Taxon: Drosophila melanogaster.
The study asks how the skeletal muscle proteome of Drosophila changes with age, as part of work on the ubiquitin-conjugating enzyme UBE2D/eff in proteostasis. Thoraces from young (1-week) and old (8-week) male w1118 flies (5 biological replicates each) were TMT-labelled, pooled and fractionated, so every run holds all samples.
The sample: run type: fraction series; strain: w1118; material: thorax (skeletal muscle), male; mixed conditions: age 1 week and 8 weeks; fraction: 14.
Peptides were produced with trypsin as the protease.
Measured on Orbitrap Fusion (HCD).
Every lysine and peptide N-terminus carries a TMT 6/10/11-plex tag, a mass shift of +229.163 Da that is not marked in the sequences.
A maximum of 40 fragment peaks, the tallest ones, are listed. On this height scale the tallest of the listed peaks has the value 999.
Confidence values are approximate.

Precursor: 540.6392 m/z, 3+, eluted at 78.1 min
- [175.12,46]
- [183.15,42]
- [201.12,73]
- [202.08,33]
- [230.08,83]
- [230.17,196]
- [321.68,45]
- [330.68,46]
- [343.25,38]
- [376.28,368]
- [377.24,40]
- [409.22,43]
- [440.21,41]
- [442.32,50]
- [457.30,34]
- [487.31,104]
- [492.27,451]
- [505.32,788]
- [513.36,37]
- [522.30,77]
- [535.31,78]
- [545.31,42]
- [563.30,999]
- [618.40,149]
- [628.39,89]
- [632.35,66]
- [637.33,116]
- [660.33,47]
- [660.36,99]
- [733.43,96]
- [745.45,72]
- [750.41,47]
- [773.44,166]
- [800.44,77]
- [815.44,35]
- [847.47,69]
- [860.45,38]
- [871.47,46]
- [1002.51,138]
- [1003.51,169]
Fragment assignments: 202.08: ND-CO internal, 230.08: ND internal, 230.17: intact tag, 376.28: y1, 377.24: b1, 440.21: PIND internal, 487.31: y2-H2O, 492.27: b2, 505.32: y2, 535.31: a3, 563.30: b3, 618.40: y3, 660.36: b4, 733.43: y4, 745.45: a5, 773.44: b5, 847.47: y5, 1002.51: b7, 1003.51: b7 13C
Putative peptide: FDAPINDIEK - 0.99
Modified residues: only the fixed ones
Molecular formula: C68[13C]8H120N14[15N]2O22
Calculated monoisotopic mass: 1618.8972 Da
Bond coverage: 9 of 9
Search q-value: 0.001
Taxon: Drosophila melanogaster